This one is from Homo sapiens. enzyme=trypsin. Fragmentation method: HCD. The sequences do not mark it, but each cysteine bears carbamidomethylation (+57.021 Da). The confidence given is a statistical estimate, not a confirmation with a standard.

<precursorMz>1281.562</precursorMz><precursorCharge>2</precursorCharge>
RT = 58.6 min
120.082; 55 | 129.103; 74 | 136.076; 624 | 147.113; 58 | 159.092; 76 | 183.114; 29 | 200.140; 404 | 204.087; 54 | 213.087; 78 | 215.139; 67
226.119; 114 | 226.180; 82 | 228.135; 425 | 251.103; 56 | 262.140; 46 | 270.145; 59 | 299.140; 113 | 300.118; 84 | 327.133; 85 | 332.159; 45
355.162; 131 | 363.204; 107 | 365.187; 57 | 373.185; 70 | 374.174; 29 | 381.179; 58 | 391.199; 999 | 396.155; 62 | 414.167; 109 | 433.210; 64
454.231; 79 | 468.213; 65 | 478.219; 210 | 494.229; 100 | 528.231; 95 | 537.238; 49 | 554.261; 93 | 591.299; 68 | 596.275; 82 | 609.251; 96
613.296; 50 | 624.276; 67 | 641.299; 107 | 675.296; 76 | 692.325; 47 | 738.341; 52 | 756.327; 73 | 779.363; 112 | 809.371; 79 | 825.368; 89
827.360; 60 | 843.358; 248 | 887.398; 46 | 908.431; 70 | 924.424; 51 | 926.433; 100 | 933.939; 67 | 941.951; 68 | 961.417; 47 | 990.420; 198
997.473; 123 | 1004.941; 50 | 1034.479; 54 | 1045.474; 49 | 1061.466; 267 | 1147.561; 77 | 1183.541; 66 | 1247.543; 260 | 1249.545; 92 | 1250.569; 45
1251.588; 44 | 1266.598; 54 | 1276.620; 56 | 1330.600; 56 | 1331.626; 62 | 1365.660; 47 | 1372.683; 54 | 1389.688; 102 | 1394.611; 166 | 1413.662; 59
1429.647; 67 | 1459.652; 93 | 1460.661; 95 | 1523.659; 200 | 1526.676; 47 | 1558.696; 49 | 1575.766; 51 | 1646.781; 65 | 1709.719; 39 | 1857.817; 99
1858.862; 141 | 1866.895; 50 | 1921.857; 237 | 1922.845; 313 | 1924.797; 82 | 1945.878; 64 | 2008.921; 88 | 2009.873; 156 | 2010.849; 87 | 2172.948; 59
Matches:
  NLYYSPDSVEFWAFSFDEM[Oxidation]AK (high)
Modified residues: oxidation on M19
Formula: C120H160N24O37S
Intensity explained: 64%
Backbone bonds with an ion: 16 of 20
Peak labels:
391.199 → b3
136.076 → immonium Y
228.135 → b2
200.140 → a2
1922.845 → y16 13C
1061.466 → y9
1247.543 → y10
843.358 → y7
1921.857 → y16
1523.659 → y12
990.420 → y8
1394.611 → y11
299.140 → int YY-28
779.363 → y7-64
414.167 → int YYS
641.299 → b5
363.204 → a3
926.433 → y8-64
494.229 → y4
609.251 → y5
1460.661 → y12-64 13C
528.231 → int PDSVE
554.261 → b4
1459.652 → y12-64
327.133 → int YY
300.118 → int SPD
213.087 → int PD
675.296 → int PDSVEF
159.092 → immonium W
129.103 → y1-18
756.327 → y6
373.185 → b3-18
624.276 → y10(2+)
1183.541 → y10-64
396.155 → int YYS-18
147.113 → y1
365.187 → y3
251.103 → int YS
120.082 → immonium F
738.341 → b6
1004.941 → y17(2+)
613.296 → a5
537.238 → b4-17
692.325 → y6-64
961.417 → y16(2+)
374.174 → b3-17